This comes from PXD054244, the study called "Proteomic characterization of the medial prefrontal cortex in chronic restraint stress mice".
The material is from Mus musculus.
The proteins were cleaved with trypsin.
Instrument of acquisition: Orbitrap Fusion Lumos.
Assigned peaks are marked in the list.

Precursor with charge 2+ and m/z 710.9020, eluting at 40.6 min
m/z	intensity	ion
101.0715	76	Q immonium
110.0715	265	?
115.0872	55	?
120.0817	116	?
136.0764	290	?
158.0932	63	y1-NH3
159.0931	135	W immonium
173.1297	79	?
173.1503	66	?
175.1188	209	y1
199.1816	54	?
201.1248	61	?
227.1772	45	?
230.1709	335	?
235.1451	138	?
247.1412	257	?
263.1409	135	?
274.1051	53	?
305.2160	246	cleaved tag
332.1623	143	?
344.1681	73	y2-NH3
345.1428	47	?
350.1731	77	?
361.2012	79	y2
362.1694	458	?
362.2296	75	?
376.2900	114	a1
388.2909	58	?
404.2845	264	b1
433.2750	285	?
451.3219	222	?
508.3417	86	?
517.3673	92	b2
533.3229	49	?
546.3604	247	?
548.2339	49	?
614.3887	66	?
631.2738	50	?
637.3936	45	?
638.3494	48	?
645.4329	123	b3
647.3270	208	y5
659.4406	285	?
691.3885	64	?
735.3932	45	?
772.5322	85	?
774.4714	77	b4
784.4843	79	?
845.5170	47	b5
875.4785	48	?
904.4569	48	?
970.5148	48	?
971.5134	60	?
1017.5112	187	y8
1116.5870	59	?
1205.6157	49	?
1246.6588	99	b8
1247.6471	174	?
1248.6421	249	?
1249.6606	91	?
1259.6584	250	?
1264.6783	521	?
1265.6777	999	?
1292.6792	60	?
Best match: [+304.2071]-VLQEATNWR (99%)
Mods: a TMTpro tag on the N-terminus
Chemical formula: C57[13C]7H102N16[15N]2O18
Mass error: +7.0 ppm
Intensity explained: 23%
Bonds covered: 7 of 8
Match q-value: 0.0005
Organism: Mus musculus
Stretches of unproven order: T6-N7